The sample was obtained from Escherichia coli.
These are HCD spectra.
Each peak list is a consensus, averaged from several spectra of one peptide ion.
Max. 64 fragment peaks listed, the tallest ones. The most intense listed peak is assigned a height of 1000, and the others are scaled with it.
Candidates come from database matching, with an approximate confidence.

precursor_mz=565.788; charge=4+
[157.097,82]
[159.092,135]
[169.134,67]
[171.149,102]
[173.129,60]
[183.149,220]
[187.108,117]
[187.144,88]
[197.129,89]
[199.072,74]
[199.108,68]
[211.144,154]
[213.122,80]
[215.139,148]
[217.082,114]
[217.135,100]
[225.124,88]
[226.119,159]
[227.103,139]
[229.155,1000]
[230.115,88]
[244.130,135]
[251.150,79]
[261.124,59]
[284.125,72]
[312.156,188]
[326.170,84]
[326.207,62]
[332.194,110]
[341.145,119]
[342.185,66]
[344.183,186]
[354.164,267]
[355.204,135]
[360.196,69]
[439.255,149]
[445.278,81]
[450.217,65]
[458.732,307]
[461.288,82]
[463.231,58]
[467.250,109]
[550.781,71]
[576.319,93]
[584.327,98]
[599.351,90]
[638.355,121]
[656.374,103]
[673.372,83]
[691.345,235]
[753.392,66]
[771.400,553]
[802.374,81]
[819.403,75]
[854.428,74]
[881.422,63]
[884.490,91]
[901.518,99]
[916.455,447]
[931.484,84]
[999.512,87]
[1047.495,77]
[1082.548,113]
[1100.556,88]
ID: ERLSLGDLDTLMPQDMINAK (confident, 99%)
Mods: none
Residues the ladder does not order: E1-L5, N18-K20
Peak identities: 771.400 [b7], 916.455 [y8], 458.732 [y8++], 691.345 [y6], 638.355 [b6-H2O], 341.145 [internal PQD], 1082.548 [b10-H2O], 332.194 [y3], 656.374 [b6], 576.319 [y5], 884.490 [b8], 599.351 [b5], 1100.556 [b10], 999.512 [b9], 445.278 [y4], 802.374 [y7-NH3], 1047.495 [y9], 819.403 [y7], 550.781 [b10++], 342.185 [internal LMP], 753.392 [b7-H2O], 450.217 [y8-NH3++]